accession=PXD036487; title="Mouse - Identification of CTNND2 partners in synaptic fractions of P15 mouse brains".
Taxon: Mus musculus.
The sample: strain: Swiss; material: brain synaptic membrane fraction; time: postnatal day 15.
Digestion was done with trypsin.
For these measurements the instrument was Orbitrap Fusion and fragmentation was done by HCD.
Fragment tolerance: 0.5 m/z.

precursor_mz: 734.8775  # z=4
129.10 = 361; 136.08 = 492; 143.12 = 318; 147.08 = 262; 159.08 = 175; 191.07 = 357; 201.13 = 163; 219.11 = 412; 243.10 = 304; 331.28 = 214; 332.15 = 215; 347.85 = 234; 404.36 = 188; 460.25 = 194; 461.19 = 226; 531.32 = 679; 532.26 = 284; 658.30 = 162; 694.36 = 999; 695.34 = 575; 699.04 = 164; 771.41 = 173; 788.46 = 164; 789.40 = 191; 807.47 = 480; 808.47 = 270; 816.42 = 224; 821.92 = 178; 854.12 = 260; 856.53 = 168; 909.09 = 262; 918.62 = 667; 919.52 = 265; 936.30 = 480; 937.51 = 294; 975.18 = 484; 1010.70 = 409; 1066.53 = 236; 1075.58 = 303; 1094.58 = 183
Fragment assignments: 147.08 (y_1) | 331.28 (y_3) | 460.25 (y_4) | 531.32 (y_5) | 694.36 (y_6) | 347.85 (y_6++) | 807.47 (y_7) | 404.36 (y_7++) | 936.30 (y_8) | 1094.58 (y_10) | 854.12 (y_15++) | 918.62 (y_16++) | 975.18 (y_17++) | 1010.70 (y_18++) | 219.11 (b_2) | 332.15 (b_3) | 461.19 (b_4) | 788.46 (b_7) | 129.10 (y_1-H2O) | 201.13 (b_2-H2O) | 771.41 (b_7-NH3) | 191.07 (a_2) | 789.40 (y_14++ or y_7-H2O) | 1066.53 (y_19-NH3++ or y_19-H2O++) | 136.08 (immonium Y) | 695.34 (y_6 iso1) | 808.47 (y_7 iso1)
Likeliest peptide: SMLEAQQEALEELKLESAELYAEAIK
How sure: 0.99
Next best: none in contention
PTMs: none
Calculated mass: 2935.4736 Da
Precursor error: +2.5 ppm
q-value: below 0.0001
Taxon: Mus musculus
Neutral mass: 2935.481 Da